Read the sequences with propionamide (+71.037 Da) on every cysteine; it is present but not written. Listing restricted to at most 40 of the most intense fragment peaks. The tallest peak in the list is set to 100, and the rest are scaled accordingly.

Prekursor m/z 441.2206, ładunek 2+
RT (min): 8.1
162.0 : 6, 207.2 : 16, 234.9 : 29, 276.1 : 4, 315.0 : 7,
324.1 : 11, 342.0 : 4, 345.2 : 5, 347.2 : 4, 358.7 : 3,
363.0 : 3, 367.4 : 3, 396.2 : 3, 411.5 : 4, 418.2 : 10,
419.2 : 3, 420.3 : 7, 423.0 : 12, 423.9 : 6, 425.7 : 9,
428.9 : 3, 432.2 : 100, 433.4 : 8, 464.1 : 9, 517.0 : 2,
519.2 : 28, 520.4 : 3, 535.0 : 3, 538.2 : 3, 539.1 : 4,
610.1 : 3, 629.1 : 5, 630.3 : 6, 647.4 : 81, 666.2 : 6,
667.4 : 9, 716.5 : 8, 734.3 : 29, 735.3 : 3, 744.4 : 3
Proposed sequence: FSQTAAEK
Confidence in the match: near certain
Lower-ranked matches: none
Modified residues: none
Molecular formula: C38H60N10O14
Theoretical neutral mass: 880.4290 Da
Matched intensity: 73%
Bonds covered: 7 of 7
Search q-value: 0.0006
Protein: Large ribosomal subunit protein uL15 (rplO, A0ABQ0E9M4)
Position in protein: 129-136
Protein's organism: Desulfovibrio falkowii
Precursor neutral mass: 880.427 Da
Order taken from the database: none
Peak identities:
276.1  y2
347.2  y3
418.2  y4
519.2  y5
647.4  y6
324.1  y6²⁺
734.3  y7
234.9  b2
363.0  b3
464.1  b4
735.3  b7
630.3  y6-NH3
345.2  b3-H2O
207.2  a2
432.2  p-H2O²⁺
419.2  y4 iso1

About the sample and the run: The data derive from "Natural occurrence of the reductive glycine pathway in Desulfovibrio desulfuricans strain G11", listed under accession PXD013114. The sample was prepared from Desulfovibrio falkowii. Cell pellets sonicated; 10 µg protein on C18 Empore stage-tip, DTT reduction, alkylation, on-tip trypsin digestion; nanoLC (Magic C18AQ) with LTQ-Orbitrap XL, label-free. Recorded for this sample: strain: G11 (DSM 7057); material: cells; medium: heterotrophic (acetate/H2/CO2/sulphate); time: late exponential phase. enzyme=trypsin. Fragmentation: CID. Low-resolution MS/MS; allow 0.5 m/z on fragment masses.